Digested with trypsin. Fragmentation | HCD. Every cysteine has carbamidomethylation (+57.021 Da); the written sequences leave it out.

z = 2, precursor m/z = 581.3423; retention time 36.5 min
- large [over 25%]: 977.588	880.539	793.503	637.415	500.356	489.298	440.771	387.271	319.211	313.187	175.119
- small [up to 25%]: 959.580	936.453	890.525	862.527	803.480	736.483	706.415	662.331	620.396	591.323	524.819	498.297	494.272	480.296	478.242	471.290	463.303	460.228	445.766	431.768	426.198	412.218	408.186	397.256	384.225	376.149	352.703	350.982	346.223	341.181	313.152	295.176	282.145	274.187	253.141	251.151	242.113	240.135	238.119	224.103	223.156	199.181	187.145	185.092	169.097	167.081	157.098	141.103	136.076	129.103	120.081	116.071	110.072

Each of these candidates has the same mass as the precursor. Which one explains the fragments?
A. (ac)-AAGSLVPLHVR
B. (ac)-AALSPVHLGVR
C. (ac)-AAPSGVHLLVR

The answer is (ac)-AAPSGVHLLVR, option C.

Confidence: confident
Peak labels: y9++ 489.298; y5+ 637.415; y8+ 880.539; y9+ 977.588; y4+ 500.356; y7+ 793.503; y8++ 440.771; y1+ 175.119; y3+ 387.271; y5++ 319.211; b2+ 185.092; y7++ 397.256; internal-PSGV 341.181; y6+ 736.483; a2+ 157.098; internal-PSG-H2O 224.103; y9-H2O++ 480.296; internal-PSG 242.113; y8-H2O++ 431.768; y2+ 274.187; y10++ 524.819; Imm-H 110.072; b2-H2O+ 167.081; internal-HL 251.151; b5-H2O+ 408.186; internal-AP-CO 141.103; internal-VHLL 463.303; b3+ 282.145; internal-AP 169.097; y8-H2O+ 862.527; internal-APSG 313.152; internal-PSGVH 478.242; b7+ 662.331; internal-PSGVHL 591.323; y9-H2O+ 959.580; b5+ 426.198; internal-HL-CO 223.156